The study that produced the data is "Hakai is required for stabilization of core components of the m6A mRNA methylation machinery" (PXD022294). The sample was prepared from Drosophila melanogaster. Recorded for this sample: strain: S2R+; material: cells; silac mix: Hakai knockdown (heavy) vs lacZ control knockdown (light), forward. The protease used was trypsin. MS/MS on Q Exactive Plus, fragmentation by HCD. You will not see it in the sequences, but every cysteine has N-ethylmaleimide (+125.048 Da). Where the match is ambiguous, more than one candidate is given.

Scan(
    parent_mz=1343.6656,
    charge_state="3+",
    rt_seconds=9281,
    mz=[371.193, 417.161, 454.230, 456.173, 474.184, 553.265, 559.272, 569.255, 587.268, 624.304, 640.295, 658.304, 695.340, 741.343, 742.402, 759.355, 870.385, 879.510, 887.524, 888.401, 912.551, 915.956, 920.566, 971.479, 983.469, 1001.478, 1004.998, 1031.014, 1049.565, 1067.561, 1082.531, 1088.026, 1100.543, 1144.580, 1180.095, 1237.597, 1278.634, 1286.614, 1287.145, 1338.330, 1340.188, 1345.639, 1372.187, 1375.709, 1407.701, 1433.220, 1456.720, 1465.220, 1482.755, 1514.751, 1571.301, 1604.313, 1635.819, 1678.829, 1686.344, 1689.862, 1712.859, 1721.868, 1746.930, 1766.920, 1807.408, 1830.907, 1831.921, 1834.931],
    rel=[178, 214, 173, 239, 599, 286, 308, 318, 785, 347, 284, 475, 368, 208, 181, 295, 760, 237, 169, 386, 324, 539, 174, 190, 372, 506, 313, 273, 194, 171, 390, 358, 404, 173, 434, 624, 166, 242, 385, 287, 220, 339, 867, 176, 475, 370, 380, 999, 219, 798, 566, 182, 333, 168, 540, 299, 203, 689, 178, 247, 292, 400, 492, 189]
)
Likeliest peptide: DTAEGIATELVDAGLVDALDTQPM[+15.9949]ATHLDQLIAASATM[+15.9949]K
Match probability: 99%
Monoisotopic mass: 4027.9606 Da; Intensity explained: 84%; Backbone bonds with an ion: 20 of 38; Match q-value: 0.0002; Observed mass: 4027.975 Da
Peak labels:
ion	m/z
y5	553.265
y6 +A	624.304
y7 +A	695.340
y10 +QLI	1049.565
y17	1830.907
y17^2+	915.956
y20^2+ +DTQ	1088.026
y21^2+ +L	1144.580
y22^2+ +A	1180.095
y23^2+ +D	1237.597
y24^2+ +V	1287.145
y26^2+ +GL	1372.187
y27^2+ +A	1407.701
y28^2+ +D	1465.220
y29^2+ +V	1514.751
y30^2+ +L	1571.301
y31^2+ +E	1635.819
y32^2+ +T	1686.344
y33^2+ +A	1721.868
b4	417.161
b5 +G	474.184
b6 +I	587.268
b7 +A	658.304
b8 +T	759.355
b9 +E	888.401
b10 +L	1001.478
b11 +V	1100.543
b13 +DA	1286.614
b15 +GL	1456.720
y17-CH4SO	1766.920
y18-NH3^2+	971.479
y24-NH3^2+	1278.634
y26-CH4SO^2+	1340.188
y27-CH4SO^2+	1375.709
y28-CH4SO^2+	1433.220
y29-CH4SO^2+	1482.755
y33-CH4SO^2+	1689.862
y33-H2O^2+	1712.859
b5-H2O	456.173
b6-H2O	569.255
b7-H2O	640.295
b8-H2O	741.343
b9-H2O	870.385
b10-H2O	983.469
b11-H2O	1082.531
a6	559.272
int(AEGI)	371.193
y17 M+1	1831.921